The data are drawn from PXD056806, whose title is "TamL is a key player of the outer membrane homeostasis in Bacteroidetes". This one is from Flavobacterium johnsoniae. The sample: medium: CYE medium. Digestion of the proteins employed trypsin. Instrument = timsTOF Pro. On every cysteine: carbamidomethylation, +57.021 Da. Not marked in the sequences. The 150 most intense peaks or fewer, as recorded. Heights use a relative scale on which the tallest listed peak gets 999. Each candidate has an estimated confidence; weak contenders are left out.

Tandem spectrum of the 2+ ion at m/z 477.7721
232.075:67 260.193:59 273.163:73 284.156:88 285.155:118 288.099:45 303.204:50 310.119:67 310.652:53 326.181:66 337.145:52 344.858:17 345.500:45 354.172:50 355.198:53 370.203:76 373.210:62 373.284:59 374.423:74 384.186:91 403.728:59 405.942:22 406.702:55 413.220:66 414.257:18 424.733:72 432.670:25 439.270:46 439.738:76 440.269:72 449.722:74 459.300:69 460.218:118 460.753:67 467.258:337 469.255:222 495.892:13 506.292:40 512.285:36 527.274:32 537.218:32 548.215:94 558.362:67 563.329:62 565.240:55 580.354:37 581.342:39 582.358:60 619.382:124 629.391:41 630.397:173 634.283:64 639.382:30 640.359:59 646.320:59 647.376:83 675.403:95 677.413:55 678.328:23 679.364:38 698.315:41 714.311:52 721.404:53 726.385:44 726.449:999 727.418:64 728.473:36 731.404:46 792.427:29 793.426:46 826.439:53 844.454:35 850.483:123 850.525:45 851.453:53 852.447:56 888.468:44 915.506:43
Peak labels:
| m/z | ion |
|---|---|
| 260.193 | y2 +IK |
| 373.284 | y3 +I |
| 558.362 | y5 +NA |
| 629.391 | y6 +A |
| 726.449 | y7 +P |
| 565.240 | b6-NH3 |
| 678.328 | b7-NH3 |
| 469.255 | prec-NH3 2+ |
| 467.258 | int(PANAI) |
Possible sequences:
  NNPANAIIK: 0.98
Cleavages seen: 5 of 8
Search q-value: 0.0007
Protein: CarboxypepD_reg-like domain-containing protein (SAMN05444388_103111, A0A1M5KKC6)